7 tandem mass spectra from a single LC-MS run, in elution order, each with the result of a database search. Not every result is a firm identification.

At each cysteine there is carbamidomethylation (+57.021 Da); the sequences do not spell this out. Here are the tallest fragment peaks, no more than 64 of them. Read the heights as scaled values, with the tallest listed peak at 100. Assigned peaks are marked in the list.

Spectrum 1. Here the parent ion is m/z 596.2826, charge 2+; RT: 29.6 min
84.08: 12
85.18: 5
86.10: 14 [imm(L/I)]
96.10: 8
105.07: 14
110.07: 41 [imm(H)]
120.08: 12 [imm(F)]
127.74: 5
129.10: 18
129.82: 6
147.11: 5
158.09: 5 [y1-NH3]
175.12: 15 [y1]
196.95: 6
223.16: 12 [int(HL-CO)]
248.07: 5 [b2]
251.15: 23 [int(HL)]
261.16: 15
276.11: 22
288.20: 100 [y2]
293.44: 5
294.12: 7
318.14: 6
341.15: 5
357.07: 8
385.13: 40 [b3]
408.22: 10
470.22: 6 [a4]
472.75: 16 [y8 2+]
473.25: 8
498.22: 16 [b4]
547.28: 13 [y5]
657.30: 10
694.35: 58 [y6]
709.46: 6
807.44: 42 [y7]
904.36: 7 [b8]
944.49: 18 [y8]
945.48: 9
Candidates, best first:
#1 SCHLFSGDLR: 0.99
Matched intensity: 70%

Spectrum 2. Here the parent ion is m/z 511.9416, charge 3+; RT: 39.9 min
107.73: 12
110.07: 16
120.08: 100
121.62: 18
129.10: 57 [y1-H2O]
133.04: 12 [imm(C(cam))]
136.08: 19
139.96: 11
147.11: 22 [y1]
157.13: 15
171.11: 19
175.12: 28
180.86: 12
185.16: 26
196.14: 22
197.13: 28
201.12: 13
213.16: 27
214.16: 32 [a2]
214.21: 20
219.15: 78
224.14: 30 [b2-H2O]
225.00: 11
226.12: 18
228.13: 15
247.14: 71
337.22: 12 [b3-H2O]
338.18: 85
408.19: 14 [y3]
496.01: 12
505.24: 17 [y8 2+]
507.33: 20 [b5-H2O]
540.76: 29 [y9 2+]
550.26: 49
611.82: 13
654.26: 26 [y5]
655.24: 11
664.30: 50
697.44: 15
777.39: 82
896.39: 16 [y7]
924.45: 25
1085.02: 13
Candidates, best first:
#1 QLIVALNKMDTCK: 0.99
Matched intensity: 24%
Likely also present: VFLNPDYR (2+), giving y1 175.12, b2 247.14, y2 338.18, y4 550.26, y5 664.30, y6 777.39, y7 924.45

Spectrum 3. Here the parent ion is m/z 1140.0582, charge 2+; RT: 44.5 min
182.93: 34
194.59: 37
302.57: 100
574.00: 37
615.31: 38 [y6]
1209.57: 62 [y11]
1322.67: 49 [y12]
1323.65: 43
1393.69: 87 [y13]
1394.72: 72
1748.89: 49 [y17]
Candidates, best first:
#1 GCAELGANIALTYSSRPQGGEK: 0.60

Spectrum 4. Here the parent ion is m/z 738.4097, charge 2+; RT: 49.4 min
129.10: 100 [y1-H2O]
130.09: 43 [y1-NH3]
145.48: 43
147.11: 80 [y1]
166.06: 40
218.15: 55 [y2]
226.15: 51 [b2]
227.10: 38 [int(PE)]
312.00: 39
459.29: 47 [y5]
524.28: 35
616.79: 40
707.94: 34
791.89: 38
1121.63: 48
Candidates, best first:
#1 KPEYASLIDAAVAK: 0.90
Matched intensity: 57%

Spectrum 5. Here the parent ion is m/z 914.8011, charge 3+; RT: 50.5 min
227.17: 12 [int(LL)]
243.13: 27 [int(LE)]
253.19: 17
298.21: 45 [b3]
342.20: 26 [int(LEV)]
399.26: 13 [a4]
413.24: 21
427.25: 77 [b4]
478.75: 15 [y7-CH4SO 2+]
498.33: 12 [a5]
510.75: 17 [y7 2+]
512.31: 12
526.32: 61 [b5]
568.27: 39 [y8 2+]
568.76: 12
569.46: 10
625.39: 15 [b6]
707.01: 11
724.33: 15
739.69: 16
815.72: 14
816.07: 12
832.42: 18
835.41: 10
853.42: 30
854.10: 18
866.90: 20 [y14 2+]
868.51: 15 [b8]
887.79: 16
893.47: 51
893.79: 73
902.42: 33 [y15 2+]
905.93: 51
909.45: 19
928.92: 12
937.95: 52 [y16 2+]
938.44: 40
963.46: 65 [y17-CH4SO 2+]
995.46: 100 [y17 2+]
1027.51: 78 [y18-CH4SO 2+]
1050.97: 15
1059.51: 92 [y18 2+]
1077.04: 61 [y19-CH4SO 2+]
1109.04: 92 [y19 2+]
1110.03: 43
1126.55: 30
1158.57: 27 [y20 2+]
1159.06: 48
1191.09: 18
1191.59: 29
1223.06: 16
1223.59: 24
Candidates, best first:
#1 ALLEVVKDAATGQPVDDRHYIM[Oxidation]ER: 0.90
Matched intensity: 59%

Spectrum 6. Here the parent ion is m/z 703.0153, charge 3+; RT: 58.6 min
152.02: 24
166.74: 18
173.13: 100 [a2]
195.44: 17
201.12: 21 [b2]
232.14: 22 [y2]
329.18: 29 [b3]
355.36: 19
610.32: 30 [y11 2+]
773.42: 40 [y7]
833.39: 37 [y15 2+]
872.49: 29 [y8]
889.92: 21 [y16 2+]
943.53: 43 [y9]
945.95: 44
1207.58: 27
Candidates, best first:
#1 SIQLSDEDFEAVNKVAEGR: 0.90
Matched intensity: 71%

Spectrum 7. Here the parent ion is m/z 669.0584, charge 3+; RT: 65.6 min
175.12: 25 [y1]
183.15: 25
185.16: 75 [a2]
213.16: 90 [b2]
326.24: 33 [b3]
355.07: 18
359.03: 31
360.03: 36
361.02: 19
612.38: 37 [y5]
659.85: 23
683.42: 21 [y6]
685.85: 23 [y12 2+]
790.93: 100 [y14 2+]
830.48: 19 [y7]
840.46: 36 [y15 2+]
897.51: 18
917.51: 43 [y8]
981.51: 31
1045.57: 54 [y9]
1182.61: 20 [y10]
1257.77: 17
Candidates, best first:
#1 VLIVPLSTHQSFAPLVQR: 0.99
Matched intensity: 73%

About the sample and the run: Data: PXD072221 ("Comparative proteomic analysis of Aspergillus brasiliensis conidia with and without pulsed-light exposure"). Sample origin: Aspergillus brasiliensis CBS 101740. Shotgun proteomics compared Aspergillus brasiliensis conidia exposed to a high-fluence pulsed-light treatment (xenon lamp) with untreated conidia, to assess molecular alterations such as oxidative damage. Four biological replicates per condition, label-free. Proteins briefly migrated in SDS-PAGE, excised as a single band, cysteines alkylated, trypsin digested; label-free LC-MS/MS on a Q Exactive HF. Recorded for this sample: strain: CBS 101740; material: conidia; treatment: pulsed light; dose: 1.24 J/cm2. Cleavage enzyme: trypsin. Instrument for these spectra: Q Exactive HF.